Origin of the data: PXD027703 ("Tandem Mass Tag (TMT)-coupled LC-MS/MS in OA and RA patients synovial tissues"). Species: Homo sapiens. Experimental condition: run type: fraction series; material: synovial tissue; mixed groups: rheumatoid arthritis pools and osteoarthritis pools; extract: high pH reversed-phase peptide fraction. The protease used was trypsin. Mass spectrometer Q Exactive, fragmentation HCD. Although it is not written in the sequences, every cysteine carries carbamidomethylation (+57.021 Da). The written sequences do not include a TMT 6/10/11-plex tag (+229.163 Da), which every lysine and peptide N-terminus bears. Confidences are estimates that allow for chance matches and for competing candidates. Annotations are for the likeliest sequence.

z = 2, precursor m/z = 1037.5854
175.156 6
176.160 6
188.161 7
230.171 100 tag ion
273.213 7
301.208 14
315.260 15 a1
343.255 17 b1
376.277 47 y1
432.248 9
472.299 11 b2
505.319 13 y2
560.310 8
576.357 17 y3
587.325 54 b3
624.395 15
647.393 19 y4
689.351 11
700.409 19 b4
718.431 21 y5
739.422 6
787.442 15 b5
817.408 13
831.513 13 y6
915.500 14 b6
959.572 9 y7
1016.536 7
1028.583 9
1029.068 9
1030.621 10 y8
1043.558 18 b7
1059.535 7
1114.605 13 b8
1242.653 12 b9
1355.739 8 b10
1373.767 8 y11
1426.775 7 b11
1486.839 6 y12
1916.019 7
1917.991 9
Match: IEDLSQQAQLAAAEK with an M+1 precursor 90%
Modifications: only the fixed ones; Molecular formula: C84[13C]8H155N21[15N]2O30; Calculated monoisotopic mass: 2072.1519 Da; Explained intensity: 76%; Cleavages seen: 14 of 14; Observed mass: 2073.156 Da (M+1 peak); Residues whose order the peaks leave open: none